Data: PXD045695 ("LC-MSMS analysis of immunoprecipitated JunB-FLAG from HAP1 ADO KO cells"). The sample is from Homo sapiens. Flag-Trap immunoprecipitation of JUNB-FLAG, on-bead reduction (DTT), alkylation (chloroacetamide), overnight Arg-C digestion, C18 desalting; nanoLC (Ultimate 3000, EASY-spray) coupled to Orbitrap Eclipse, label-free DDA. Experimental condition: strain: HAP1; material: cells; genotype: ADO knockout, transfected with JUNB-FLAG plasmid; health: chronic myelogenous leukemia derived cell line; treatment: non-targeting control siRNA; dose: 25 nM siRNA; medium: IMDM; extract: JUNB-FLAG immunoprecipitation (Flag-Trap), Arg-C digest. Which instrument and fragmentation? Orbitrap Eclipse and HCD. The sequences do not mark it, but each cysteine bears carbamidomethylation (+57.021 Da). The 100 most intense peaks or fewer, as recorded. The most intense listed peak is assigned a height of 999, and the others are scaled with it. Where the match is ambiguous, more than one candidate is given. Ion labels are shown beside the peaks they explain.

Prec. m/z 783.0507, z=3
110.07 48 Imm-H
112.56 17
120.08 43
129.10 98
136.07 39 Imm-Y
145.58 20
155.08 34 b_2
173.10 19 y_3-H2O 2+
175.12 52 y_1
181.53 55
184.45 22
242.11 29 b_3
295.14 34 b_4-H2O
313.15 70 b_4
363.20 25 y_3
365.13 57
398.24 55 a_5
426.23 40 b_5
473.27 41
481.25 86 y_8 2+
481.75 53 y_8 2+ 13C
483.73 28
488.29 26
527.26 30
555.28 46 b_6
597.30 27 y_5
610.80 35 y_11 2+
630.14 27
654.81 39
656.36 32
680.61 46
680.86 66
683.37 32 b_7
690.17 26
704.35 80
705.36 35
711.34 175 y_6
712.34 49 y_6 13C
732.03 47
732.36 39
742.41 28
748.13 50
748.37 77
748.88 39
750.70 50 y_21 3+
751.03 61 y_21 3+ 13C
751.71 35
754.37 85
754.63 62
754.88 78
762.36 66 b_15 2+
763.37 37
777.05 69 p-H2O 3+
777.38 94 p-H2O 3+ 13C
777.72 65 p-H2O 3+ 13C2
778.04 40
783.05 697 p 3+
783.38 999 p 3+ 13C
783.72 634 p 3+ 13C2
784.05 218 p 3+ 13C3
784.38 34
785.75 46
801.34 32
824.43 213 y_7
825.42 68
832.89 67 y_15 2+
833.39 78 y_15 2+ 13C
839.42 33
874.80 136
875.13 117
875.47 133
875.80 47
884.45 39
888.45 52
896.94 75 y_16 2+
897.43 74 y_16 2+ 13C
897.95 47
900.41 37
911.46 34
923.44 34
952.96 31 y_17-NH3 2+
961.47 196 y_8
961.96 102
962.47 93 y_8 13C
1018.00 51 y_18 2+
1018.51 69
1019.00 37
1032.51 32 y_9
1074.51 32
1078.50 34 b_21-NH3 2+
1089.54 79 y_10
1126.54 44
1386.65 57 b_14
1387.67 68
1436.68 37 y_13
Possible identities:
- PGSALEKEVESMGAHLNAYSTR: very strong
Mods: none; Calculated monoisotopic mass: 2346.1274 Da; Matched intensity: 66%; Bonds covered: 17 of 21; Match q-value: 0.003; From protein: Cytochrome b-c1 complex subunit 1, mitochondrial (UQCRC1, P31930); Position in protein: 105-126; Residues the ladder does not order: E8-V9, E10-S11, A18-Y19, S20-T21